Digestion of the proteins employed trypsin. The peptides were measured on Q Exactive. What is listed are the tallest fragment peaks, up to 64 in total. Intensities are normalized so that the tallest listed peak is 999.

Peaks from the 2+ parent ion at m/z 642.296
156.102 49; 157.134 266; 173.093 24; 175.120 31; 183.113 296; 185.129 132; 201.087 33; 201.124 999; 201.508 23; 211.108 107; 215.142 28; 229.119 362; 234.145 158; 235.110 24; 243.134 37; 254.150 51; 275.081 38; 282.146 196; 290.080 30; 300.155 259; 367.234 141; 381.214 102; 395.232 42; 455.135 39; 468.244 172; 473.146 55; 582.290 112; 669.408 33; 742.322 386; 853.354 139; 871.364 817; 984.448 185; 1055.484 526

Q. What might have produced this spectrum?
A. EVAIEC(+57.02)NSFSK (0.90)

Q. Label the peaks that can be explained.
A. {"int AI-CO": 157.134, "int AI": 185.129, "a2": 201.124, "b2-H2O": 211.108, "int IE-CO": 215.142, "b2": 229.119, "y2": 234.145, "int SF": 235.110, "int IE": 243.134, "int C(+57.02)N": 275.081, "b3-H2O": 282.146, "int EC(+57.02)": 290.080, "b3": 300.155, "y3": 381.214, "b4-H2O": 395.232, "y4": 468.244, "y5": 582.290, "y6": 742.322, "y7-H2O": 853.354, "y7": 871.364, "y8": 984.448, "y9": 1055.484}

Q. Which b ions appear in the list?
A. b2 and b3.

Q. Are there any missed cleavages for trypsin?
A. Count: 0.